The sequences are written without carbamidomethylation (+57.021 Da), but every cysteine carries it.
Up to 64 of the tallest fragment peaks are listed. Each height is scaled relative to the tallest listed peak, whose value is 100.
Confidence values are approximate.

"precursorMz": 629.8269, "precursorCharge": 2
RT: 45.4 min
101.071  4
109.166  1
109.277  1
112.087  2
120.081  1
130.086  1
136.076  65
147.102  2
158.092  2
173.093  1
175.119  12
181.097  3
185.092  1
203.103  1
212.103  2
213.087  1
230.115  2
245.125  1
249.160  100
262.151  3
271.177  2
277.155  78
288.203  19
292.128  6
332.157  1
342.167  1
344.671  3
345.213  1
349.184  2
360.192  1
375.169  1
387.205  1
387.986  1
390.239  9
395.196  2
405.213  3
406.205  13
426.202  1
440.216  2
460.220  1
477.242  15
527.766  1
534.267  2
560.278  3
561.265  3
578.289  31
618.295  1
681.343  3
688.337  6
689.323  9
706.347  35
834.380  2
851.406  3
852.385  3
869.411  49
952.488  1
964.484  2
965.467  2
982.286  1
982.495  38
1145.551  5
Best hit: LYLYQTAGSSR - 0.99
Molecular formula: C56H87N15O18
Precursor error: +3.1 ppm
Bonds covered: 10 of 10
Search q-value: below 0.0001
Organism: Chlamydomonas reinhardtii
Peak assignments:
101.071  4 "imm. Q"
109.166  1 "n/a"
109.277  1 "n/a"
112.087  2 "imm. R-NH3"
120.081  1 "n/a"
130.086  1 "n/a"
136.076  65 "imm. Y"
147.102  2 "n/a"
158.092  2 "y1-NH3"
173.093  1 "int TA"
175.119  12 "y1"
181.097  3 "n/a"
185.092  1 "n/a"
203.103  1 "n/a"
212.103  2 "int QT-H2O"
213.087  1 "n/a"
230.115  2 "int QT"
245.125  1 "y2-NH3"
249.160  100 "a2"
262.151  3 "y2"
271.177  2 "n/a"
277.155  78 "b2"
288.203  19 "n/a"
292.128  6 "int YQ"
332.157  1 "y3-NH3"
342.167  1 "n/a"
344.671  3 "y7-H2O^2+"
345.213  1 "n/a"
349.184  2 "y3"
360.192  1 "n/a"
375.169  1 "n/a"
387.205  1 "n/a"
387.986  1 "n/a"
390.239  9 "b3"
395.196  2 "n/a"
405.213  3 "int LYQ"
406.205  13 "y4"
426.202  1 "y8-H2O^2+"
440.216  2 "int YLY"
460.220  1 "y5-NH3"
477.242  15 "y5"
527.766  1 "n/a"
534.267  2 "n/a"
560.278  3 "y6-H2O"
561.265  3 "y6-NH3"
578.289  31 "y6"
618.295  1 "n/a"
681.343  3 "n/a"
688.337  6 "y7-H2O"
689.323  9 "y7-NH3"
706.347  35 "y7"
834.380  2 "n/a"
851.406  3 "y8-H2O"
852.385  3 "y8-NH3"
869.411  49 "y8"
952.488  1 "n/a"
964.484  2 "y9-H2O"
965.467  2 "y9-NH3"
982.286  1 "n/a"
982.495  38 "y9"
1145.551  5 "y10"

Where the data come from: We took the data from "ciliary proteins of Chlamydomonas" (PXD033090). Species of origin: Chlamydomonas reinhardtii. Sample details: strain: 21gr (CC-1690, mt+); genotype: wild type; material: cilia. The proteins had been digested by trypsin. Acquisition: HCD on Q Exactive HF.